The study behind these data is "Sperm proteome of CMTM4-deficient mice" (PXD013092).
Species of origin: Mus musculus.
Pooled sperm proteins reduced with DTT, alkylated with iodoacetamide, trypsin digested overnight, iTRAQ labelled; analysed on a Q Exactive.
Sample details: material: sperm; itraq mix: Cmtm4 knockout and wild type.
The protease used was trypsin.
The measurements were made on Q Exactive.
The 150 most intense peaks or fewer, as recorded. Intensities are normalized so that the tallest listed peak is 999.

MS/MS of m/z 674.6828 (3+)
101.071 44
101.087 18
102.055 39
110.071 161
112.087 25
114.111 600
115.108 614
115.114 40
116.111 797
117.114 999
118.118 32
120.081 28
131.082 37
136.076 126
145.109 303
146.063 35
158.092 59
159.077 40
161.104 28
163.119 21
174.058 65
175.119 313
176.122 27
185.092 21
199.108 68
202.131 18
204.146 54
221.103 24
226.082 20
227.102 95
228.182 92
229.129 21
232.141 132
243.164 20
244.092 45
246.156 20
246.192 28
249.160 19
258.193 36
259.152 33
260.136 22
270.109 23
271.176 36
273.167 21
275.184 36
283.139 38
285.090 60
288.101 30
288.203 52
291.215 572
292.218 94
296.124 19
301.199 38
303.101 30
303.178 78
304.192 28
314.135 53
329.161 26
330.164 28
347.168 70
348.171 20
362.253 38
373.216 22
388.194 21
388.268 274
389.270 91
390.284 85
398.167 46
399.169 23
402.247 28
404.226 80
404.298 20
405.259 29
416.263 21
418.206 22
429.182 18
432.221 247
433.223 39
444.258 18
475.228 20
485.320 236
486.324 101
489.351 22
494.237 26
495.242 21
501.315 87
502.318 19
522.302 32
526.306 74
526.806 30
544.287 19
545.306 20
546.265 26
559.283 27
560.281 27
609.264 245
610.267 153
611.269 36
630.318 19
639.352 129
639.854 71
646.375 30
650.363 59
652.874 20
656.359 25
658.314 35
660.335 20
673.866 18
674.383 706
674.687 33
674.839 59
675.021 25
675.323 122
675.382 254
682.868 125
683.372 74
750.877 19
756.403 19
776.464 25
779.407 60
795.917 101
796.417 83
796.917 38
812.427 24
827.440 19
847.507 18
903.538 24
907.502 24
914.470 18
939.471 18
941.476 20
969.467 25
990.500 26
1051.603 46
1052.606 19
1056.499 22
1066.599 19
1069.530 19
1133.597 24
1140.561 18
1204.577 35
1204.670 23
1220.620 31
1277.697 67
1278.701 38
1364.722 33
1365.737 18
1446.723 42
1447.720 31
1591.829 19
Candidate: (+144.10)-SAEPESPEK(+144.10)EQAYLR, probability 0.99
Modifications: an iTRAQ 4-plex tag on the N-terminus and an iTRAQ 4-plex tag on K9 | Chemical formula: C82[13C]6H140N22[15N]2O30 | Theoretical neutral mass: 2021.0309 Da | Intensity explained: 52% | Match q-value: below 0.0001 | Observed mass: 2021.027 Da
Explained peaks: 117.11 tag reporter | 116.11 tag reporter | 115.11 tag reporter | 114.11 tag reporter | 175.12 y(1) | 145.11 intact tag | 432.22 b(3) | 232.14 b(1) | 639.35 y(9)++ | 136.08 Imm-Y | 682.87 y(10)++ | 795.92 y(12)++ | 796.42 y(12)++ M+1 | 404.23 a(3) | 303.18 b(2) | 683.37 y(10)++ M+1 | 526.31 y(7)++ | 639.85 y(9)++ M+1 | 1277.70 y(9) | 779.41 y(6) | 158.09 y(1)-NH3 | 650.36 y(5) | 204.15 a(1) | 314.14 internal-PES | 288.20 y(2) | 1051.60 y(7) | 101.07 Imm-Q | 115.11 tag reporter | 433.22 b(3) M+1 | 102.06 Imm-E | 796.92 y(12)++ M+2 | 1278.70 y(9) M+1 | 271.18 y(2)-NH3 | 275.18 a(2) | 658.31 b(5) | 674.69 prec+++ | 1364.72 y(10) | 118.12 tag reporter M+1 | 522.30 y(4) | 526.81 y(7)++ M+1 | 176.12 y(1) M+1 | 675.02 prec+++ M+1 | 112.09 Imm-R-NH3 | 812.43 internal-PESPEK(+144.10) | 750.88 b(11)++ | 1052.61 y(7) M+1 | 827.44 internal-PEK(+144.10)EQA | 296.12 internal-PES-H2O | 630.32 a(5) | 756.40 internal-PEK(+144.10)EQ | 1365.74 y(10) M+1